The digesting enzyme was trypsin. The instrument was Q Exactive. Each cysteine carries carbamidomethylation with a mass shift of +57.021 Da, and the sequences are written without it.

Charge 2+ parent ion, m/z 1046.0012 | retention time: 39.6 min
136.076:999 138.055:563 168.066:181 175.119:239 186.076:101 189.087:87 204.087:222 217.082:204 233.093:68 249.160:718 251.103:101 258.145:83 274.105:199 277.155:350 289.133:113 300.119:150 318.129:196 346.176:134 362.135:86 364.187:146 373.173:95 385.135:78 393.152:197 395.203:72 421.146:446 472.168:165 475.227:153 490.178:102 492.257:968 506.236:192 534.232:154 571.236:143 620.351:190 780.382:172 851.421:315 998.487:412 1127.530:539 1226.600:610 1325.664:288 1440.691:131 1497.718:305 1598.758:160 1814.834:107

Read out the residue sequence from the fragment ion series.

Since the precursor at m/z 1046.0012 has charge 2+, its neutral mass is 2089.988 Da.

y series (read from the C-terminus; start 19.018, water plus a proton):
y1 175.119: +156.101 = R
y3 395.203: +220.084 = possibly G + Y (order not shown)
y4 492.257: +97.054 = P
y5 620.351: +128.094 = K
y6 780.382: +160.031 = C(+57.02)
y7 851.421: +71.039 = A
y8 998.487: +147.066 = F
y9 1127.530: +129.043 = E
y10 1226.600: +99.070 = V
y11 1325.664: +99.064 = V
y12 1440.691: +115.027 = D
y13 1497.718: +57.027 = G
y14 1598.758: +101.040 = T
y16 1814.834: +216.076 = possibly D + T, or E + S (order not shown)
The gap from the last y ion to the whole peptide (MH+) is 276.16, which corresponds to possibly L/I + Y (order not shown)

For the b series, read from the N-terminus and start from a proton (1.007):
b2 277.155: +276.148 = possibly L/I + Y (order not shown)
b3 364.187: +87.032 = S

From b 364.187, y 1598.758 and the neutral mass: 129.06 = E

Sequence with mass gaps: <276.148>SETGDVVEFACKP<220.084>R.

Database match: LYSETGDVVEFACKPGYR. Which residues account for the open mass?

276.148 Da is LY, whose residues add up to 276.147.
220.084 Da is GY, whose residues add up to 220.085.
The peptide's calculated mass is 2089.978 Da.

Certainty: confident
Assignments: imm. Y (136.076), y1 (175.119), int(SE-CO) (189.087), int(SE) (217.082), int(YS-H2O) (233.093), a2 (249.160), int(YS) (251.103), int(TGD) (274.105), b2 (277.155), int(CK) (289.133), int(SET-H2O) (300.119), int(SET) (318.129), b3-H2O (346.176), b3 (364.187), int(TGDV) (373.173), y3 (395.203), y4 (492.257), y5 (620.351), y6 (780.382), y7 (851.421), y8 (998.487), y9 (1127.530), y10 (1226.600), y11 (1325.664), y12 (1440.691), y13 (1497.718), y14 (1598.758), y16 (1814.834)